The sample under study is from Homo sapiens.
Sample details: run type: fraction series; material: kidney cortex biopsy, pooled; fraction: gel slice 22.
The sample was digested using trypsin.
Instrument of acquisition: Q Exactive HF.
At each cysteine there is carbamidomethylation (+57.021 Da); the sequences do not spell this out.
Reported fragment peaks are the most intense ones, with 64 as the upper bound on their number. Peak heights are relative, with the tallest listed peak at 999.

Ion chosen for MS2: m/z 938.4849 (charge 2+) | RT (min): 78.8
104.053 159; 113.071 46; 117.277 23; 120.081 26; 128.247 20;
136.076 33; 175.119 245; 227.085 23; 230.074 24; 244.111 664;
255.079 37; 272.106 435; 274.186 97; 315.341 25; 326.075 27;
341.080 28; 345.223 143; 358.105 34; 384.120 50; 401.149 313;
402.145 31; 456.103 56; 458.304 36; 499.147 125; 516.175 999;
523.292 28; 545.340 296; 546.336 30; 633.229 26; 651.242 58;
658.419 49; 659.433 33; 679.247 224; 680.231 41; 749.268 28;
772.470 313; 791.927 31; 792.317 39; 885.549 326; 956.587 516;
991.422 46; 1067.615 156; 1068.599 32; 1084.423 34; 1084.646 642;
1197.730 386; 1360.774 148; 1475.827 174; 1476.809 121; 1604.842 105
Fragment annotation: 175.119: y1, 274.186: y2, 345.223: y3, 458.304: y4, 545.340: y5, 658.419: y6, 772.470: y7, 885.549: y8, 956.587: y9, 1084.646: y10, 1197.730: y11, 1360.774: y12, 1475.827: y13, 1604.842: y14, 272.106: b2, 401.149: b3, 516.175: b4, 679.247: b5, 792.317: b6, 991.422: b8, 1067.615: y10-NH3, 255.079: b2-NH3, 384.120: b3-NH3, 499.147: b4-NH3, 113.071: a1, 244.111: a2, 651.242: a5, 104.053: imm(M), 136.076: imm(Y)
Candidate: (+26)-NMEDYLQALNISLAVR, 0.75; else other, 0.25